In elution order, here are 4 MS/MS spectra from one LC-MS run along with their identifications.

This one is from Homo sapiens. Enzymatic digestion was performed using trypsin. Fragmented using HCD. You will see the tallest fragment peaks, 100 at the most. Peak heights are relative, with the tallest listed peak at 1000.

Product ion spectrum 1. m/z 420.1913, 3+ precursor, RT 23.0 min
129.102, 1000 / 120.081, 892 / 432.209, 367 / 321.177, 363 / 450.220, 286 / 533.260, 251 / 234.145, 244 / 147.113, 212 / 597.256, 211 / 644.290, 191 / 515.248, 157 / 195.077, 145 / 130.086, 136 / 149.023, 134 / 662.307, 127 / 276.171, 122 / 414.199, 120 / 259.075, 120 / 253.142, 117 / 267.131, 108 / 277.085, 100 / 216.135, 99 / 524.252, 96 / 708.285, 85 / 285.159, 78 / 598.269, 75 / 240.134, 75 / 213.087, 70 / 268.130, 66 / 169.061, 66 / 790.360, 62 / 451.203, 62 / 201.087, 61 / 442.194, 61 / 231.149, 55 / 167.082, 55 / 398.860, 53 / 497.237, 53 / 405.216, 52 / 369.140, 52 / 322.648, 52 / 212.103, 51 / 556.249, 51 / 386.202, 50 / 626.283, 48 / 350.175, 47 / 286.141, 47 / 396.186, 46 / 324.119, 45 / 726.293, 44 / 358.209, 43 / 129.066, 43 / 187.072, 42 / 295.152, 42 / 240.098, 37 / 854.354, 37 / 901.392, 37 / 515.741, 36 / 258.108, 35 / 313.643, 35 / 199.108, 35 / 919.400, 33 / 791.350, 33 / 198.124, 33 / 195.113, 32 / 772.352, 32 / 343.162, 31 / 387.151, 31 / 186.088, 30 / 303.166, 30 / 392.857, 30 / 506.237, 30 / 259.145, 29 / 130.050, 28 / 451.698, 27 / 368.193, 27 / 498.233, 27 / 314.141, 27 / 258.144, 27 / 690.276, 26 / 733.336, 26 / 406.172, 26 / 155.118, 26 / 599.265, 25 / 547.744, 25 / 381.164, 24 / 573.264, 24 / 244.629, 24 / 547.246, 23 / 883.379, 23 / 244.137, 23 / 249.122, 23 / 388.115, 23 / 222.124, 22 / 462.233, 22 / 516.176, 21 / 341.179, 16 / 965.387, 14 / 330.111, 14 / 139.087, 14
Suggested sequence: FKEGAEM(ox)ESSK
Estimated confidence: 99%
Runners-up: none
PTMs: oxidation on M7; Protein: Nucleotide exchange factor SIL1 (SIL1, Q9H173)
Peak labels: Imm-F (120.08) | GA internal (129.07) | y1-H2O+ (129.10) | y1-NH3+ (130.09) | y1+ (147.11) | EG-H2O internal (169.06) | EG internal (187.07) | AE internal (201.09) | y2-H2O+ (216.14) | y2+ (234.15) | EGA-H2O internal (240.10) | KE-H2O internal (240.13) | EGA internal (258.11) | KE internal (258.14) | EM(ox)-H2O internal (259.08) | b2-NH3+ (259.15) | b2+ (276.17) | EM(ox) internal (277.09) | y3-H2O+ (303.17) | y3+ (321.18) | KEGA internal (386.20) | EGAE internal (387.15) | prec-CH4SO+++ (398.86) | b3+ (405.22) | y4-H2O+ (432.21) | y4+ (450.22) | b4+ (462.23) | y10-CH4SO++ (524.25) | y5-CH4SO+ (533.26) | y10-H2O++ (547.25) | y10-NH3++ (547.74) | y10++ (556.25) | y5+ (597.26) | b6+ (662.31) | y6-H2O+ (708.29) | y6+ (726.29) | y7-CH4SO+ (733.34) | y8-CH4SO+ (790.36) | y8+ (854.35) | y9-CH4SO+ (919.40) | y9-H2O+ (965.39)

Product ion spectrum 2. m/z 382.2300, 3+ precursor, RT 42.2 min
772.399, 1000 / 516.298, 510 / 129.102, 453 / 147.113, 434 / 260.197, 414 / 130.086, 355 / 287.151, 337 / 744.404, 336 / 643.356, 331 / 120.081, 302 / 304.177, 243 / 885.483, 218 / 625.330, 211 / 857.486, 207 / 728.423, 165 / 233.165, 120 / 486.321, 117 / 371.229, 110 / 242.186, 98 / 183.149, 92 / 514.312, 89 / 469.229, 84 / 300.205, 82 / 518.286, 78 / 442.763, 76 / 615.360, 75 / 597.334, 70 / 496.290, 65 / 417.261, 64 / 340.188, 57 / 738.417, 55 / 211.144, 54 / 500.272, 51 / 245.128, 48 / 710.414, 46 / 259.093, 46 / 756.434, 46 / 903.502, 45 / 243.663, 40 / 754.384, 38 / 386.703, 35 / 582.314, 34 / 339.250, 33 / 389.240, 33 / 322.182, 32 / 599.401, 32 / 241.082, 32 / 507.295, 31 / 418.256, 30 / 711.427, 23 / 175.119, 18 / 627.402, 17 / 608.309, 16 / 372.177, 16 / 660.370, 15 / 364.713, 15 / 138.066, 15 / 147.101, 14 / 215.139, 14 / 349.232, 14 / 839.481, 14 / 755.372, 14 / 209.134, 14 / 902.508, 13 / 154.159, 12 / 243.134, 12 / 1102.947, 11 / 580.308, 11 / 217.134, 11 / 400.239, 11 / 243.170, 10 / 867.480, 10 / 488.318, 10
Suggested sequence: LFRPIEELK
Estimated confidence: 99%
Runners-up: none
PTMs: none; Protein: Nucleotide exchange factor SIL1 (SIL1, Q9H173)
Peak labels: Imm-F (120.08) | y1-H2O+ (129.10) | y1-NH3+ (130.09) | y1+ (147.11) | PI-CO internal (183.15) | b3++ (209.13) | PI internal (211.14) | IE-CO internal (215.14) | a2+ (233.17) | EE-H2O internal (241.08) | y2-H2O+ (242.19) | IE internal (243.13) | y2-NH3+ (243.17) | EE internal (259.09) | y2+ (260.20) | FR internal (304.18) | PIE internal (340.19) | y6++ (364.71) | y3-H2O+ (371.23) | IEE internal (372.18) | y3+ (389.24) | b3-NH3+ (400.24) | b3+ (417.26) | y7++ (442.76) | PIEE internal (469.23) | a4+ (486.32) | RPIE internal (496.29) | y4-H2O+ (500.27) | y8-H2O++ (507.30) | b4+ (514.31) | y8++ (516.30) | y4+ (518.29) | PIEEL internal (582.31) | a5+ (599.40) | b5+ (627.40) | y6-H2O+ (710.41) | y6+ (728.42) | b6+ (756.43) | a7+ (857.49) | b7-H2O+ (867.48) | b7+ (885.48)

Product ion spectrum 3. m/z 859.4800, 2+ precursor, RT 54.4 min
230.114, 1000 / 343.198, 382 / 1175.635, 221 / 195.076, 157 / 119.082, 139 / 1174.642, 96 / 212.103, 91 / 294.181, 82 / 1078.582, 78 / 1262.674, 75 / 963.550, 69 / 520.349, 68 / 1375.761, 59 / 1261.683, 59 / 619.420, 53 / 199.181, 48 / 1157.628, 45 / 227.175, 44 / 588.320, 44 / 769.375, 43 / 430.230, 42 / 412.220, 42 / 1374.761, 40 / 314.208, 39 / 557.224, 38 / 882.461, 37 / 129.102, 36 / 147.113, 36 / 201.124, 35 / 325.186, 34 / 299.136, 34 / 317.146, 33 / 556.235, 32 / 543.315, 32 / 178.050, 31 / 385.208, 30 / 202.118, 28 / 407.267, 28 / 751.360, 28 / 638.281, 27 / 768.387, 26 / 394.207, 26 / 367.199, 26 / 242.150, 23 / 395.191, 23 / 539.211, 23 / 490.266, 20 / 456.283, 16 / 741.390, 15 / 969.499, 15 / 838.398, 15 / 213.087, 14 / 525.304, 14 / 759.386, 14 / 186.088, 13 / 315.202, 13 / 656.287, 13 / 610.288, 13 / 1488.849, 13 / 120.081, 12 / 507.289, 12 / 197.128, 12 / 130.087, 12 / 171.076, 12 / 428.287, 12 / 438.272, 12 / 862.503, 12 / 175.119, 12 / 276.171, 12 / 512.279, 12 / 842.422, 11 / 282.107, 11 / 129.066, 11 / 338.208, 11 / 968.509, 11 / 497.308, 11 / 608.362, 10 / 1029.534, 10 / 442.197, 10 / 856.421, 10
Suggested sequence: TQILSPN(deam)TQDVLIFK
Estimated confidence: 90%
Runners-up: none
PTMs: deamidation on N7; Protein: N-acetylgalactosamine kinase (GALK2, Q01415)
Peak labels: Imm-F (120.08) | y1-H2O+ (129.10) | y1-NH3+ (130.09) | y1+ (147.11) | IL-CO internal (199.18) | LS internal (201.12) | a2+ (202.12) | b2-H2O+ (212.10) | b2-NH3+ (213.09) | IL internal (227.18) | b2+ (230.11) | QI internal (242.15) | y2-H2O+ (276.17) | y2+ (294.18) | ILS internal (314.21) | a3+ (315.20) | b3-H2O+ (325.19) | b3+ (343.20) | y3+ (407.27) | a4+ (428.29) | b4-H2O+ (438.27) | PN(deam)TQ internal (442.20) | b4+ (456.28) | y4+ (520.35) | b5-H2O+ (525.30) | b5+ (543.32) | PN(deam)TQD internal (557.22) | y10++ (588.32) | y5+ (619.42) | PN(deam)TQDV internal (656.29) | y7+ (862.50) | y8+ (963.55) | y9+ (1078.58) | y10-H2O+ (1157.63) | y10+ (1175.64) | y11+ (1262.67) | y12+ (1375.76) | y13+ (1488.85)

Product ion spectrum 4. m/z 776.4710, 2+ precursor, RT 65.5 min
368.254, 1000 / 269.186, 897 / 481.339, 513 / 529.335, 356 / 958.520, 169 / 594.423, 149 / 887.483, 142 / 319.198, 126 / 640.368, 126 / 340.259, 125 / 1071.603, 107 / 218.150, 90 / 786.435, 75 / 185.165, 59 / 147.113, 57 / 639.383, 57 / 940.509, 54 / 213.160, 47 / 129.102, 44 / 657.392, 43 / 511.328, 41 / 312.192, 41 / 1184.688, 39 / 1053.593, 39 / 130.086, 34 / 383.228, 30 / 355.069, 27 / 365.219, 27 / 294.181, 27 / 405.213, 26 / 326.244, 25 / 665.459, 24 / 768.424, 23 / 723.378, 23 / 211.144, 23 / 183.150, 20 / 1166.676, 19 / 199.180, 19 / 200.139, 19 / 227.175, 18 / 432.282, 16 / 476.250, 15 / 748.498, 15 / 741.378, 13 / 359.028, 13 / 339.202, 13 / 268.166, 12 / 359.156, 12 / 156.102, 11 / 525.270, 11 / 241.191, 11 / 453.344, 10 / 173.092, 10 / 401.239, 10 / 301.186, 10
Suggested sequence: (ac)-LLVILATEQPLTAK
Estimated confidence: 99%
Runners-up: none
PTMs: acetylation on the N-terminus; Protein: Nucleotide exchange factor SIL1 (SIL1, Q9H173)
Peak labels: y1-H2O+ (129.10) | y1-NH3+ (130.09) | y1+ (147.11) | b1+ (156.10) | AT internal (173.09) | PL-CO internal (183.15) | LV-CO internal (185.17) | IL-CO internal (199.18) | y2-H2O+ (200.14) | PL internal (211.14) | LV internal (213.16) | y2+ (218.15) | IL internal (227.18) | a2+ (241.19) | b2+ (269.19) | PLT-H2O internal (294.18) | y3-H2O+ (301.19) | PLT internal (312.19) | y3+ (319.20) | LVI internal (326.24) | QPL internal (339.20) | a3+ (340.26) | TEQ internal (359.16) | b3+ (368.25) | PLTA internal (383.23) | y4+ (432.28) | a4+ (453.34) | b4+ (481.34) | y5-H2O+ (511.33) | y5+ (529.34) | b5+ (594.42) | y6-H2O+ (639.38) | y6-NH3+ (640.37) | y6+ (657.39) | b6+ (665.46) | b7-H2O+ (748.50) | y7-H2O+ (768.42) | y7+ (786.44) | y8+ (887.48) | y9-H2O+ (940.51) | y9+ (958.52) | y10-H2O+ (1053.59) | y10+ (1071.60) | y11-H2O+ (1166.68) | y11+ (1184.69)